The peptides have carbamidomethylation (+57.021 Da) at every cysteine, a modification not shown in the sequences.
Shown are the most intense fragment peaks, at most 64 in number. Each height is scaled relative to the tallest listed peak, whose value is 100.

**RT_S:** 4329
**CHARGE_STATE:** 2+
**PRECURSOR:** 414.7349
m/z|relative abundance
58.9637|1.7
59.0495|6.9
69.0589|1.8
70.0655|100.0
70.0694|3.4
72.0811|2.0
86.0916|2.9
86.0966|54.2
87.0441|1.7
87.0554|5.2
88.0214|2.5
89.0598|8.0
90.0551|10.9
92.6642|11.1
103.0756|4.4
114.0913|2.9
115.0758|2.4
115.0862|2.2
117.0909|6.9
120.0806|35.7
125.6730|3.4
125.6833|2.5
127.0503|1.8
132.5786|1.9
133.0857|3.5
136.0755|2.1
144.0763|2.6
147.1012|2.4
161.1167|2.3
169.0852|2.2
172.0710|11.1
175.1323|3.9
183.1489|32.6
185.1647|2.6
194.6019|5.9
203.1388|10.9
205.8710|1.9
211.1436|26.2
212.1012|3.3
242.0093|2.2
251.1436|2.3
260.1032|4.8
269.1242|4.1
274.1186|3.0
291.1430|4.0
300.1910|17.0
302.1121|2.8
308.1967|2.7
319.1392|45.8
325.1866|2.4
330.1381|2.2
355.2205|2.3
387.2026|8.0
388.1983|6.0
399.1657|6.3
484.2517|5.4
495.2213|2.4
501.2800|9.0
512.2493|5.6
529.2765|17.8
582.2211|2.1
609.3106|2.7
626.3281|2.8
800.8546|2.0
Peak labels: 90.0551 y1+ +A, 203.1388 y2+ +L, 300.1910 y3+ +P, 172.0710 b2+ +NG, 319.1392 b3+ +F, 529.2765 b5+ +PL, 626.3281 b6+ +P, 302.1121 b3-NH3+, 399.1657 b4-NH3+, 512.2493 b5-NH3+, 87.0554 a1+, 144.0763 a2+, 291.1430 a3+, 501.2800 a5+, 183.1489 internal PL-CO, 211.1436 internal PL, 308.1967 internal PLP, 70.0655 P immonium, 86.0966 L/I immonium, 120.0806 F immonium
Ranked matches:
* NGFPLPLA, probability 0.95
Modified residues: none | Chemical formula: C40H61N9O10 | Error: +1.3 ppm | Share of listed intensity explained: 73% | Backbone bonds with an ion: 5 of 7 | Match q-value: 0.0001 | Order taken from the database: N1-G2, P4-L5

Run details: This one is from Homo sapiens. Experimental condition: material: saliva. Digested with trypsin. Fragmentation was carried out by HCD, with Q Exactive as the instrument.